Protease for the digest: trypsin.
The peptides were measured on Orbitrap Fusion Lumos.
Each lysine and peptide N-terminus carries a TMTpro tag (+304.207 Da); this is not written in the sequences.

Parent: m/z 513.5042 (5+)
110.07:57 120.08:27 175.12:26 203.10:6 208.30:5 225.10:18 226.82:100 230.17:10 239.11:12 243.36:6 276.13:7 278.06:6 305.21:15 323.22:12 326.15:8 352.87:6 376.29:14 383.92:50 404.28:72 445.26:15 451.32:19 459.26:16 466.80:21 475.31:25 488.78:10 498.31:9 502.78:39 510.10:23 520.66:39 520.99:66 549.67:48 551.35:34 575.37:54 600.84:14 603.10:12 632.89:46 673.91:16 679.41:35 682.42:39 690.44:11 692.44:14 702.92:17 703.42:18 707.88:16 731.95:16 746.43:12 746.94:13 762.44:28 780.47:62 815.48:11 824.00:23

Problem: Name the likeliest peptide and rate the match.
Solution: VFQTHSPVVDSISVKRR
Confidence: firm, 99%
Could also be: -

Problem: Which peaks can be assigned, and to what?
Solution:
m/z 404.28: b1+
m/z 520.99: y11+++ iso1
m/z 110.07: H immonium
m/z 575.37: y7++
m/z 383.92: y7+++
m/z 549.67: y12+++
m/z 632.89: y8++
m/z 520.66: y11+++
m/z 502.78: b6++
m/z 682.42: y9++
m/z 679.41: b3+
m/z 551.35: b2+
m/z 120.08: F immonium
m/z 175.12: y1+
m/z 475.31: y5++
m/z 510.10: precursor-NH3^5
m/z 824.00: y12++
m/z 466.80: y5-NH3++
m/z 225.10: int HS
m/z 459.26: b5++
m/z 673.91: y9-NH3++
m/z 707.88: b10++
m/z 731.95: y10++
m/z 305.21: tag ion
m/z 376.29: a1+
m/z 600.84: b8++
m/z 239.11: int TH
m/z 815.48: y12-NH3++
m/z 326.15: int THS
m/z 276.13: int FQ

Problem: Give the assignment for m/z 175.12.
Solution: Peak at m/z 175.12, assigned y1+: the last residue (R), charge 1+.